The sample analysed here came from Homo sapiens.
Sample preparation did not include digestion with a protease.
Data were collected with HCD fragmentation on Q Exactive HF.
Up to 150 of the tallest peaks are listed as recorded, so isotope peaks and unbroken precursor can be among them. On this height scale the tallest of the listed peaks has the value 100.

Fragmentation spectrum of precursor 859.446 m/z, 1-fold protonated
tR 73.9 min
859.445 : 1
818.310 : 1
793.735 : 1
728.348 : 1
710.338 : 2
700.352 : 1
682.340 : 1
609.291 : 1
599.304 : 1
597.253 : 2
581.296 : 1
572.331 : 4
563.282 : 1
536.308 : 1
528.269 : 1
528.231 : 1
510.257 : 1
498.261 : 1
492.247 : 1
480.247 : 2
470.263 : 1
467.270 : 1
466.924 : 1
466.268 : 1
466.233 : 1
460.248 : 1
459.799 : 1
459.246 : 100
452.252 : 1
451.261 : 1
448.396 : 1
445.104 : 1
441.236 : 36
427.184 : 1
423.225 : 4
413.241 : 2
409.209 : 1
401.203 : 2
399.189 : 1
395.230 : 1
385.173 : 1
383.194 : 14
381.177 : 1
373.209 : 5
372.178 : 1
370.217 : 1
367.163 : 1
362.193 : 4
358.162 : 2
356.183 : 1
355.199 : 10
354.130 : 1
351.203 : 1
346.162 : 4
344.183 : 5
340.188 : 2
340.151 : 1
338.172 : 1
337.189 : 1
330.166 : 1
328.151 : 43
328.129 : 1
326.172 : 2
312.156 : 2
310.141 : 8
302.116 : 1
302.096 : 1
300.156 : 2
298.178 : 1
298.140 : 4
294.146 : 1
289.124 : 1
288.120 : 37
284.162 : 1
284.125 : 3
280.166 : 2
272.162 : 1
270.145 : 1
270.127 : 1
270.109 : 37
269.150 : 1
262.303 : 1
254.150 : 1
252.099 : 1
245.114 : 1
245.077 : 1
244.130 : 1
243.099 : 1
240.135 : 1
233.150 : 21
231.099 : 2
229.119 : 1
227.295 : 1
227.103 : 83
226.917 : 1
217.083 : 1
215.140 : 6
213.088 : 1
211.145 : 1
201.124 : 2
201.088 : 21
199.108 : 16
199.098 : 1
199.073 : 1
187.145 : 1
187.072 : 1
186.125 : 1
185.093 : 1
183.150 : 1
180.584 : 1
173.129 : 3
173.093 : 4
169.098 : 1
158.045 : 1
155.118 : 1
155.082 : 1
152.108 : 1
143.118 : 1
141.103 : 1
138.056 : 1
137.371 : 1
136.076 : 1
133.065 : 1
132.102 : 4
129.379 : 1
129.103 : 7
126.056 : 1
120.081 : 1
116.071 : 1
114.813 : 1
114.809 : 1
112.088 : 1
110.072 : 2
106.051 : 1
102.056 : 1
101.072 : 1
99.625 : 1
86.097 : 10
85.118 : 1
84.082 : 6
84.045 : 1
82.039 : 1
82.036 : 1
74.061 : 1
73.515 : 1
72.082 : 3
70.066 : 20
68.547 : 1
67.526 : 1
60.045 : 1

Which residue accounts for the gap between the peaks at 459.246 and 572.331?
Between the peaks lies a gap of 113.085, matching leucine or isoleucine (L/I), for which the residue mass is 113.084.

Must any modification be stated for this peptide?
No, there is none to report.

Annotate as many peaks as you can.
132.10 → y1+ +L
233.15 → y2+ +T
362.19 → y3+ +E
459.25 → y4+ +P
572.33 → y5+ +L
201.09 → b2+ +AE
288.12 → b3+ +S
401.20 → b4+ +L
498.26 → b5+ +P
728.35 → b7+ +ET
215.14 → y2-H2O+
344.18 → y3-H2O+
441.24 → y4-H2O+
383.19 → b4-H2O+
480.25 → b5-H2O+
609.29 → b6-H2O+
710.34 → b7-H2O+
173.09 → a2+
373.21 → a4+
470.26 → a5+
700.35 → a7+
859.45 → p+
173.13 → internal SL-CO
183.15 → internal LP-CO
199.07 → internal ES-H2O
199.11 → internal PE-CO
201.12 → internal SL
211.15 → internal LP
213.09 → internal ET-H2O
217.08 → internal ES
227.10 → internal PE
231.10 → internal ET
280.17 → internal SLP-H2O
298.18 → internal SLP
310.14 → internal PET-H2O
312.16 → internal ESL-H2O
328.15 → internal PET
330.17 → internal ESL
340.19 → internal LPE
60.05 → imm. S
70.07 → imm. P
74.06 → imm. T
84.05 → imm. E-H2O
86.10 → imm. L/I
102.06 → imm. E
289.12 → b3+ isotope
460.25 → y4+ isotope

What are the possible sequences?
AESLPETL
Confidence: 99%

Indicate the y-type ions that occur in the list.
y1, y2, y3, y4 and y5.

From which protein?
Cytoplasmic dynein 1 light intermediate chain 2 (DYNC1LI2, O43237), residues 125 to 132.